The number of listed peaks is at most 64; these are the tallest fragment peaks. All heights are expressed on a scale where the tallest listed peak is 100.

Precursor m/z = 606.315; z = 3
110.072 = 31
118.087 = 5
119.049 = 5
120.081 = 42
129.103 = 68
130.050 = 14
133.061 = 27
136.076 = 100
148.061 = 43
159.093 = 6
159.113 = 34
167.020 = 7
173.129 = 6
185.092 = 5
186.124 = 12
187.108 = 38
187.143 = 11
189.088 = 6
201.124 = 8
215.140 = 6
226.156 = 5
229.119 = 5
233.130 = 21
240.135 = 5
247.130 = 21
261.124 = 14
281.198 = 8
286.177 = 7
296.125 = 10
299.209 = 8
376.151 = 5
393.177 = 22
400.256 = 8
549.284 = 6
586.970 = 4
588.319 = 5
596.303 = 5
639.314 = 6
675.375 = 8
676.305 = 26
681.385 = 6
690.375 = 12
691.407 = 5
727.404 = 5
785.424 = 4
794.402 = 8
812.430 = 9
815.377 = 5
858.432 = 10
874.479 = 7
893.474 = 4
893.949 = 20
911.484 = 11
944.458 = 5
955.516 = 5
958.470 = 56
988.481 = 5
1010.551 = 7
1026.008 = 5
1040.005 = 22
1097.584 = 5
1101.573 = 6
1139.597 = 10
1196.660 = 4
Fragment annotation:
  133.06 y1 +N
  296.13 y2 +Y
  393.18 y3 +P
  187.11 b2 +SV
  286.18 b3 +V
  1097.58 b11
  1196.66 b12 +V
  376.15 y3-NH3
  159.11 a2
  136.08 imm. Y
Proposed sequence: SVVPSPKVSDTVVEPYN
Assignment confidence: probable, 85%
Runners-up: none of these [outside chance, 15%]
Modifications: none
Theoretical neutral mass: 1815.9254 Da
Intensity explained: 28%
Cleavages seen: 7 of 16
Precursor neutral mass: 1815.923 Da
Order not fixed by the main ion series: S1-V2, P4-T11, V13-E14

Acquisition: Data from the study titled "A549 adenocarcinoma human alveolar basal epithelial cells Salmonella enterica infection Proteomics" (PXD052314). The study's record names Escherichia coli and Homo sapiens. No protease was used to prepare these peptides. MS/MS on Orbitrap Exploris 480, fragmentation by HCD.